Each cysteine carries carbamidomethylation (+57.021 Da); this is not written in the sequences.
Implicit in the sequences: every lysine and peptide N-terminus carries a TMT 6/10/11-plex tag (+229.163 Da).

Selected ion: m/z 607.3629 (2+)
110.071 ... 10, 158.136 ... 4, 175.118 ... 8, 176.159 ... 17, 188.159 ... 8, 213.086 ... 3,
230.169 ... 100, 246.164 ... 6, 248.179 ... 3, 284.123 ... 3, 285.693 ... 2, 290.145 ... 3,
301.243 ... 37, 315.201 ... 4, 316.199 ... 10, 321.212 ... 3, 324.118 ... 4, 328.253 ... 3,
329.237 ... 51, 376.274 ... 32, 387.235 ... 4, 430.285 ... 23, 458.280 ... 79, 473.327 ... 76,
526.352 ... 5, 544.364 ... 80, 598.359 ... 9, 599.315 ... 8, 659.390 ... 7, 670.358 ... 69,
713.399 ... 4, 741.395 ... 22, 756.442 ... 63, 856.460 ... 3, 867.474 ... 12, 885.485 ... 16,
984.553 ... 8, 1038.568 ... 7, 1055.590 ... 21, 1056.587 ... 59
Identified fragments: 230.169 is intact tag, 544.364 is y3, 458.280 is b2, 473.327 is y2, 670.358 is b4, 756.442 is y5, 329.237 is b1, 301.243 is a1, 376.274 is y1, 430.285 is a2, 741.395 is b5, 885.485 is y6, 867.474 is y6-H2O, 598.359 is precursor-H2O²⁺, 659.390 is y4, 526.352 is y3-H2O, 713.399 is a5, 213.086 is internal PD, 284.123 is internal PDA
Candidates:
- VEPDAPK (0.99)
Modifications: only the fixed ones | Calculated monoisotopic mass: 1212.7120 Da | Bonds covered: 6 of 6 | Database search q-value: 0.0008 | Taxon: Nematostella vectensis | Residues whose order the peaks leave open: none

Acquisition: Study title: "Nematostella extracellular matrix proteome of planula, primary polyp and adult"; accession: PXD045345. Derived from Nematostella vectensis. Enzymatic digestion was performed using trypsin. Acquisition was done on Q Exactive.